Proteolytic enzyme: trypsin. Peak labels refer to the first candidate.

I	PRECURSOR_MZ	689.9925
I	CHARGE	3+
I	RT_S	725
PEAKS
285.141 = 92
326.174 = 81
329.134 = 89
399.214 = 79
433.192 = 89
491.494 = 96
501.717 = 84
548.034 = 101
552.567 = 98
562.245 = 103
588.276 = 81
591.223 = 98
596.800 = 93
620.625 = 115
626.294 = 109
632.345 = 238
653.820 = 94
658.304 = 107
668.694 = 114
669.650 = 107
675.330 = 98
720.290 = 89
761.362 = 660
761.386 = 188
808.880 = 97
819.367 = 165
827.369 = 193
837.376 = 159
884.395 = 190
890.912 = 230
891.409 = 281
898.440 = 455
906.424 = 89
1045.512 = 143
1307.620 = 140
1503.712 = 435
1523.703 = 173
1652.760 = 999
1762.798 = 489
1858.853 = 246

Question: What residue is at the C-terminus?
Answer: Arginine (R)

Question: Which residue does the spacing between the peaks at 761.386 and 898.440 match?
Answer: gap=137.054; residue=histidine (H); residue mass=137.059

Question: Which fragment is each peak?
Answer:
632.345	y6
761.386	y7 +E
898.440	y8 +H
1045.512	y9 +F
596.800	y10++ +F
653.820	y11++ +N
761.362	y13++ +NT
1652.760	y14 +M
890.912	y15++ +Q
588.276	y10-NH3++
1503.712	y13-H2O
1762.798	y15-H2O
891.409	y15++ 13C

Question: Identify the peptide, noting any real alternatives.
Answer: SSIQMNTNFFHESGLEAR
Chance of being right: 99%

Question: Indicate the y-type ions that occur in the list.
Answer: y6, y7, y8, y9, y10, y11, y13, y14 and y15.

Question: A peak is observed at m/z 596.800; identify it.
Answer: The peak at m/z 596.800 is assigned to y10++, which represents the last 10 residues (FFHESGLEAR), charge 2+.